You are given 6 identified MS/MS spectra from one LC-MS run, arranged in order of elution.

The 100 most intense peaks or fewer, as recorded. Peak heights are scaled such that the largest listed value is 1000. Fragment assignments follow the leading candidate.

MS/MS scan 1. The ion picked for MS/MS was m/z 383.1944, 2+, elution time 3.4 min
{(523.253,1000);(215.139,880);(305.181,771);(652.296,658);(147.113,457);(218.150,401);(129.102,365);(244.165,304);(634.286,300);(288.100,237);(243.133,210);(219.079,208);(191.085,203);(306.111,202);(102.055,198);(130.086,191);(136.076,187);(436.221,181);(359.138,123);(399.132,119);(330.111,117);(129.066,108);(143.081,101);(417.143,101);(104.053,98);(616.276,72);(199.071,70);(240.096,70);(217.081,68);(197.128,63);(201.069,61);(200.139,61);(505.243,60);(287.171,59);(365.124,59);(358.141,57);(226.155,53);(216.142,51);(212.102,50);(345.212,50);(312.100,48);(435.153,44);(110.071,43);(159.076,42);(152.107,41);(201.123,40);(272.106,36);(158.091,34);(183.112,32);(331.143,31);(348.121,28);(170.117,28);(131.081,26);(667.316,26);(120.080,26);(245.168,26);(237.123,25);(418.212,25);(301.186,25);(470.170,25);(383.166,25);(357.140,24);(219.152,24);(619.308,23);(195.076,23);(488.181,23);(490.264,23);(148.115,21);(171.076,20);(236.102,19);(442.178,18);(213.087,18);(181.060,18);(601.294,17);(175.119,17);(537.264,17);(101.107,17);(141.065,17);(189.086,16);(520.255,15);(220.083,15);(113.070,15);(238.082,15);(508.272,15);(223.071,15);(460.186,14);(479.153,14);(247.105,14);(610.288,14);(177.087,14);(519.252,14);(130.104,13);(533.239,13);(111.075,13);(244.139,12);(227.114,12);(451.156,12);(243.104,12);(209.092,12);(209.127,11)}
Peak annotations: y1 +K at 147.113 | y2 +A at 218.150 | y3 +S at 305.181 | y4 +M at 436.221 | y5 +S at 523.253 | y6 +E at 652.296 | b2 +LE at 243.133 | y1-18 at 129.102 | y1-17 at 130.086 | y2-18 at 200.139 | y2-17 at 201.123 | y3-18 at 287.171 | y4-18 at 418.212 | y5-18 at 505.243 | y6-18 at 634.286 | a2 at 215.139 | internal SA-28 at 131.081 | internal SA-18 at 141.065 | internal SA at 159.076 | internal ES-28 at 189.086 | internal SM-28 at 191.085 | internal ES-18 at 199.071 | internal SM-18 at 201.069 | internal ES at 217.081 | internal SM at 219.079 | internal SMS-18 at 288.100 | internal SMS at 306.111 | internal ESM-18 at 330.111 | internal ESM at 348.121 | internal ESMS at 435.153 | imm. K at 101.107 | imm. E at 102.055 | imm. M at 104.053 | y1-18+i at 130.104 | y1+i at 148.115 | a2+i at 216.142 | y2+i at 219.152 | internal SM+i at 220.083 | b2+i at 244.139
What it could be: {"LESMSAK": "99%"}
Precursor mass error: +0.5 ppm
Matched intensity: 75%
Precursor neutral mass: 764.374 Da

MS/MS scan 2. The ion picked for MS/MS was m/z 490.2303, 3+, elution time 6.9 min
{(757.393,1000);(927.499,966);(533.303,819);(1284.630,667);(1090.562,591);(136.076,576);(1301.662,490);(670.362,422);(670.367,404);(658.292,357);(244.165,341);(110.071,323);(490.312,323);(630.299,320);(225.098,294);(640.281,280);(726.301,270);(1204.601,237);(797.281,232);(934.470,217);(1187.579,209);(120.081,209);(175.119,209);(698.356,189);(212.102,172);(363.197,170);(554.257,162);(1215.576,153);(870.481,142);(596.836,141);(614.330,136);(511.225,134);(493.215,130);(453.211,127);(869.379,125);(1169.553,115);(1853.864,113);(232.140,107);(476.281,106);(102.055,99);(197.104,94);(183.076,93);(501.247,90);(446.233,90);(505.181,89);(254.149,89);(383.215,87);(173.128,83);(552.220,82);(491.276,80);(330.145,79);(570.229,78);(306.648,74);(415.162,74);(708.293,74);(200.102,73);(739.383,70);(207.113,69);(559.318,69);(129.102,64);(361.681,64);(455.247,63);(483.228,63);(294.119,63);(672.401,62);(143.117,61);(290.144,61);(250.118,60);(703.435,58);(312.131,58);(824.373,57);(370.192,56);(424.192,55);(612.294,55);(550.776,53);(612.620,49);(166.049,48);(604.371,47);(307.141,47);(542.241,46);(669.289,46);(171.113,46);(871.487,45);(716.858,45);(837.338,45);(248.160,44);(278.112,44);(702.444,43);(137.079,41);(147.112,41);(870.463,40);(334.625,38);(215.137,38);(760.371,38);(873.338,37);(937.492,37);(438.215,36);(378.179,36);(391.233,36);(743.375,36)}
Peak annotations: y1 +R at 175.119 | y2 +D at 290.144 | y3 +Y at 453.211 | y4 +T at 554.257 | y5 +D at 669.289 | y6 +G at 726.301 | b4 at 501.247 | b5 +L at 614.330 | b6 +E at 743.375 | y6-18 at 708.293 | y7-18 at 837.338 | b4-18 at 483.228 | imm. E at 102.055 | imm. Y at 136.076 | imm. Y+i at 137.079
What it could be: {"KWGELEGDTYDR": "90%"}
Precursor mass error: +4.1 ppm
Matched intensity: 13%
Precursor neutral mass: 1467.669 Da

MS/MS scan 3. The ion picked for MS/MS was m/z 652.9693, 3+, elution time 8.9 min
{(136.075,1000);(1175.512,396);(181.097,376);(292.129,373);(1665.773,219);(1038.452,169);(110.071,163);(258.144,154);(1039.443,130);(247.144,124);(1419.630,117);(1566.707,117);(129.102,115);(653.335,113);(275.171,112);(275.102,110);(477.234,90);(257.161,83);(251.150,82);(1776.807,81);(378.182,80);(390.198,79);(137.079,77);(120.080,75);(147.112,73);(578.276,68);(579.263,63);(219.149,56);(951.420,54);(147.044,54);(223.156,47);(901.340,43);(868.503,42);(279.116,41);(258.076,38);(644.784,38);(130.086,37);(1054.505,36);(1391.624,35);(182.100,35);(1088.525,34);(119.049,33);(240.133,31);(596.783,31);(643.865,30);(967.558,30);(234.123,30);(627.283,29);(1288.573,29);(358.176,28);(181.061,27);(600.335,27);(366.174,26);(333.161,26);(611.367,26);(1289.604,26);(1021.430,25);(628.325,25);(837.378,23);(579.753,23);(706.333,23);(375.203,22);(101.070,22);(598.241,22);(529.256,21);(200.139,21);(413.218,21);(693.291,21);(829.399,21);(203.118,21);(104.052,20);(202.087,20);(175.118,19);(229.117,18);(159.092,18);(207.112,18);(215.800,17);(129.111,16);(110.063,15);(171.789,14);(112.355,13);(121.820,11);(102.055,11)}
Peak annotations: y1 +K at 147.112 | y2 +Q at 275.171 | y3 +D at 390.198 | y4 +S at 477.234 | y5 +T at 578.276 | y6 +Q at 706.333 | y7 +M at 837.378 | y8 +N at 951.420 | y9 +S at 1038.452 | y10 +H at 1175.512 | y12 +ML at 1419.630 | y13 +F at 1566.707 | y14 +V at 1665.773 | b2 +YQ at 292.129 | y1-18 at 129.102 | y1-17 at 130.086 | y2-18 at 257.161 | y2-17 at 258.144 | y9-17 at 1021.430 | y10-17^2 at 579.753 | y15-17 at 1776.807 | b2-17 at 275.102 | internal VF-28 at 219.149 | internal LH-28 at 223.156 | internal VF at 247.144 | internal LH at 251.150 | internal FM at 279.116 | internal QVF at 375.203 | internal VFM at 378.182 | internal FMLH at 529.256 | imm. Q at 101.070 | imm. M at 104.052 | imm. H at 110.071 | imm. F at 120.080 | imm. Y at 136.075 | imm. Y+i at 137.079
What it could be: {"YQVFMLHSNMQTSDQK": "99%"}
Precursor mass error: -0.5 ppm
Matched intensity: 71%
Precursor neutral mass: 1955.886 Da

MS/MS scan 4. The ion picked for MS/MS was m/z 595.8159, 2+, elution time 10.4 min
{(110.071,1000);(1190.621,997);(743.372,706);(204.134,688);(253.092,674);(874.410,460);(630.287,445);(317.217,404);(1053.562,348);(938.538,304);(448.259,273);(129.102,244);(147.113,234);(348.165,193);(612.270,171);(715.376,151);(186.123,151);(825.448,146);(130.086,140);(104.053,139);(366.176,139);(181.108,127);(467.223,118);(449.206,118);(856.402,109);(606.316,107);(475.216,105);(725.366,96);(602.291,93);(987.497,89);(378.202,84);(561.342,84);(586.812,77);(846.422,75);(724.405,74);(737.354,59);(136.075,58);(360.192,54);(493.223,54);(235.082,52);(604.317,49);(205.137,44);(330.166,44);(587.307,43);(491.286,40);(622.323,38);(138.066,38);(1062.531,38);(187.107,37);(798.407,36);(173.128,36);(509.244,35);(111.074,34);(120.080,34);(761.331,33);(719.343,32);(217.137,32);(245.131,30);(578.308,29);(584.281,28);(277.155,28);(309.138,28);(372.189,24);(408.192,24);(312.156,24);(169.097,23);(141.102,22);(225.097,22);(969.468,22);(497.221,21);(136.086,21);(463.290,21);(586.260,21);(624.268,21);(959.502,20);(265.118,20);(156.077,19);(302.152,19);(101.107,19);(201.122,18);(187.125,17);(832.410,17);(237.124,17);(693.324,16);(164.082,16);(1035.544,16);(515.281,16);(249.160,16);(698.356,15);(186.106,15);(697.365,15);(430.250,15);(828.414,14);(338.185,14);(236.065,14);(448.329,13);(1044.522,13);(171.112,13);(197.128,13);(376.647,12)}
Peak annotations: y1 +K at 147.113 | y2 +G at 204.134 | y3 +L at 317.217 | y4 +M at 448.259 | y5 +I at 561.342 | y6 +Y at 724.405 | y7 +T at 825.448 | y8 +L at 938.538 | y9 +D at 1053.562 | b2 +HD at 253.092 | b3 +L at 366.176 | b4 +T at 467.223 | b5 +Y at 630.287 | b6 +I at 743.372 | b6^2 at 372.189 | b7 +M at 874.410 | b8 +L at 987.497 | b9 +G at 1044.522 | y1-18 at 129.102 | y1-17 at 130.086 | y2-18 at 186.123 | y2-17 at 187.107 | y4-18 at 430.250 | y9-18 at 1035.544 | b2-18 at 235.082 | b3-18 at 348.165 | b6-18 at 725.366 | b7-18 at 856.402 | a2 at 225.097 | a3 at 338.185 | a5 at 602.291 | a6 at 715.376 | a7 at 846.422 | a8 at 959.502 | precursor-18^2 at 586.812 | precursor at 1190.621 | internal LG at 171.112 | internal IM-28 at 217.137 | internal TY-28 at 237.124 | internal IM at 245.131 | internal YI-28 at 249.160 | internal TY at 265.118 | internal YI at 277.155 | internal MLG at 302.152 | internal DLT-18 at 312.156 | internal DLT at 330.166 | internal LTY-18 at 360.192 | internal LTY at 378.202 | internal YIM at 408.192 | internal LTYI at 491.286 | internal TYIM at 509.244 | imm. K at 101.107 | imm. M at 104.053 | imm. H at 110.071 | imm. Y at 136.075 | imm. H+i at 111.074 | y2-18+i at 187.125 | y2+i at 205.137
What it could be: {"HDLTYIMLGK": "99%"}
Precursor mass error: +0.6 ppm
Matched intensity: 86%
Precursor neutral mass: 1189.617 Da

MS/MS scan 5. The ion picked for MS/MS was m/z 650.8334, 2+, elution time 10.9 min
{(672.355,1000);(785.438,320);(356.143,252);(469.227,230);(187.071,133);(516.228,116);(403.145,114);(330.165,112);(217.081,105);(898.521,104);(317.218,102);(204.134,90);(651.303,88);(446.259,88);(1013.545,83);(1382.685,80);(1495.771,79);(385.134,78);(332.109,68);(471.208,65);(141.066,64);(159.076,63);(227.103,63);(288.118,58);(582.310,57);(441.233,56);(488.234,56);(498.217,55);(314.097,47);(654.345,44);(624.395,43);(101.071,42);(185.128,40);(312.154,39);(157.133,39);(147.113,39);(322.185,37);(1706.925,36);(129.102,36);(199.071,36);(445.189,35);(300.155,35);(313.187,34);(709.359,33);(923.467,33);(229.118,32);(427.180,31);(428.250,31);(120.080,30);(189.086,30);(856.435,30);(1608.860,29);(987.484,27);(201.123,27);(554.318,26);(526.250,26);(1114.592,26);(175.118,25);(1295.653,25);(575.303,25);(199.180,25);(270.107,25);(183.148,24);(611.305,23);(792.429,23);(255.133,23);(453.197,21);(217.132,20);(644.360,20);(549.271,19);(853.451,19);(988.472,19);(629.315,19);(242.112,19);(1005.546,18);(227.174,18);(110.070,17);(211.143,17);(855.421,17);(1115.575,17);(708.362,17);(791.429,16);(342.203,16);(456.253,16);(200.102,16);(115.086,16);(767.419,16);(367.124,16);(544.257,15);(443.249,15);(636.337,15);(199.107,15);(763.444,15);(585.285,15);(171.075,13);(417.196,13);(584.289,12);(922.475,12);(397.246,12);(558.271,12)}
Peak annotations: y1 +K at 147.113 | y2 +G at 204.134 | y3 +I at 317.218 | y4 +E at 446.259 | y5 +E at 575.303 | y6 +P at 672.355 | y7 +L at 785.438 | y8 +L at 898.521 | y9 +D at 1013.545 | y10 +T at 1114.592 | b2 +AD at 187.071 | b3 +T at 288.118 | b4 +D at 403.145 | b5 +L at 516.228 | b6 +L at 629.315 | y1-18 at 129.102 | y4-18 at 428.250 | y5-17 at 558.271 | y6-18 at 654.345 | b3-18 at 270.107 | b4-18 at 385.134 | b5-18 at 498.217 | b6-18 at 611.305 | a2 at 159.076 | a5 at 488.234 | internal LP-28 at 183.148 | internal DT-28 at 189.086 | internal DT-18 at 199.071 | internal PE-28 at 199.107 | internal LL-28 at 199.180 | internal DL-28 at 201.123 | internal LP at 211.143 | internal DT at 217.081 | internal PE at 227.103 | internal LL at 227.174 | internal DL at 229.118 | internal EIG at 300.155 | internal TDL-18 at 312.154 | internal DTD-18 at 314.097 | internal TDL at 330.165 | internal DTD at 332.109 | internal DLL at 342.203 | internal PEE at 356.143 | internal TDLL at 443.249 | internal DTDL at 445.189 | internal LPEE at 469.227 | internal PEEIG at 526.250
What it could be: {"ADTDLLPEEIGK": "99%"}
Precursor mass error: -2.7 ppm
Matched intensity: 72%
Precursor neutral mass: 1299.652 Da

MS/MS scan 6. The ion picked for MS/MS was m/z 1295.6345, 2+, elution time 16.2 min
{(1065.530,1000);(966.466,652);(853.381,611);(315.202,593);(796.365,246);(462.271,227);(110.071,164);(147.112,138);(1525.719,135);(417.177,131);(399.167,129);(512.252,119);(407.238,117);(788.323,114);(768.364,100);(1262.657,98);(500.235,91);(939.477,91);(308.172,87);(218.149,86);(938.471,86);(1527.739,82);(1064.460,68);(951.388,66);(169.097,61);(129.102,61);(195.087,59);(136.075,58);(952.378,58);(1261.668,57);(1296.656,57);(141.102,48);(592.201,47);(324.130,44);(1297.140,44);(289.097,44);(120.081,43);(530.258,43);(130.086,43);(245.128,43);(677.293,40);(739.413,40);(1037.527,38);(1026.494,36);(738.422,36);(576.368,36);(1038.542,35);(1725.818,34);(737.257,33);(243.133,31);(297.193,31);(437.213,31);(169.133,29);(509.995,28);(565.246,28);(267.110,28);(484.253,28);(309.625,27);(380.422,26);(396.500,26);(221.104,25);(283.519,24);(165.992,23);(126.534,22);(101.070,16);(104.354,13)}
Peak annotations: y1 +K at 147.112 | y2 +A at 218.149 | y3 +P at 315.202 | y4 +F at 462.271 | y6 +YL at 738.422 | y8 +C[Carbamidomethyl]Q at 1026.494 | y13 at 1525.719 | b4 at 417.177 | b5 +L at 530.258 | b7 +EH at 796.365 | b8 +G at 853.381 | b9 +I at 966.466 | b10 +V at 1065.530 | b12 +PV at 1261.668 | y1-18 at 129.102 | y1-17 at 130.086 | y3-18 at 297.193 | b4-18 at 399.167 | b5-18 at 512.252 | a7 at 768.364 | a9 at 938.471 | internal PA-28 at 141.102 | internal PA at 169.097 | internal HG at 195.087 | internal LE at 243.133 | internal FP at 245.128 | internal EH at 267.110 | internal C[Carbamidomethyl]Q at 289.097 | internal HGI at 308.172 | internal EHG at 324.130 | internal HGIV at 407.238 | internal LEHG at 437.213 | internal PVTSD at 500.235 | internal C[Carbamidomethyl]QYL at 565.246 | imm. Q at 101.070 | imm. H at 110.071 | imm. F at 120.081 | imm. Y at 136.075 | a9+i at 939.477
What it could be: {"[Gln->pyro-Glu]-QFASLEHGIVPVTSDC[Carbamidomethyl]QYLFPAK": "99%"}
Precursor mass error: -1.1 ppm
Matched intensity: 83%
Precursor neutral mass: 2589.254 Da

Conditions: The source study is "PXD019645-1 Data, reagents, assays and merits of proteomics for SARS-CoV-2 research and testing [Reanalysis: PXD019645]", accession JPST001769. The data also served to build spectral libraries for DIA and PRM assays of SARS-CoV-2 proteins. The digesting enzyme was trypsin. Spectrometer: Orbitrap Fusion Lumos.